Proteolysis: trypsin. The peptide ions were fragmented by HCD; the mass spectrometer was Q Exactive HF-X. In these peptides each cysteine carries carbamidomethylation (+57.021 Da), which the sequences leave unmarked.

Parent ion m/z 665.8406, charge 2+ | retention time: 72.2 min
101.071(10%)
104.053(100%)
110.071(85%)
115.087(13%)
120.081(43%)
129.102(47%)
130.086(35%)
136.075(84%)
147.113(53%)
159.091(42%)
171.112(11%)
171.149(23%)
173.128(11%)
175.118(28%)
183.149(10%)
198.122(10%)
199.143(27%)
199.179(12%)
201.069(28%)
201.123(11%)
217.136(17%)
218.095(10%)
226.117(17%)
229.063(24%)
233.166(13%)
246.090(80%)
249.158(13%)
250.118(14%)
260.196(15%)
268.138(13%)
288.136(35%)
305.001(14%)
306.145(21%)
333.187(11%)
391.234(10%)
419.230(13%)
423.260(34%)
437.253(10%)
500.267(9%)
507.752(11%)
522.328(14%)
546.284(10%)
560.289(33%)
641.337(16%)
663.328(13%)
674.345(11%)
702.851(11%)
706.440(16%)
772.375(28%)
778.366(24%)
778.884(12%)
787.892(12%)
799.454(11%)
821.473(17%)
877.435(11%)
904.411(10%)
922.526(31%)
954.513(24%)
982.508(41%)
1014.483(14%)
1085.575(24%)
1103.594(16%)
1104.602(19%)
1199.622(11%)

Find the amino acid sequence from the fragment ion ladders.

Precursor neutral mass is 1329.667 Da (m/z 665.8406, charge state 2+).

y ladder, starting at 19.018 for water plus a proton, read from the C-terminus:
y1 147.113: +128.095 = K
y2 260.196: +113.083 = L/I
y3 423.260: +163.064 = Y
y4 522.328: +99.068 = V
y6 706.440: +184.112 = a gap that could be A + L/I
y7 821.473: +115.033 = D
y8 922.526: +101.053 = T
y9 1085.575: +163.049 = Y
y10 1199.622: +114.047 = N
Spacing between the final y ion and MH+: 131.05 = M

Reading, N- to C-terminus: MNYTD<184.112>VYLK (unresolved stretches are given as masses). Leu and Ile weigh the same, so both are written L.

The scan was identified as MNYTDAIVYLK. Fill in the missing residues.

The gap of 184.112 is AI, calculated 184.121.
Whole peptide: calculated 1329.664 Da, measured 1329.667.

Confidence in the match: near certain, 99%
Peaks accounted for:
mz,ion
147.11,y1
260.20,y2
423.26,y3
522.33,y4
706.44,y6
821.47,y7
922.53,y8
1085.58,y9
1199.62,y10
246.09,b2
129.10,y1-H2O
130.09,y1-NH3
229.06,b2-NH3
218.10,a2
104.05,Imm-M
136.08,Imm-Y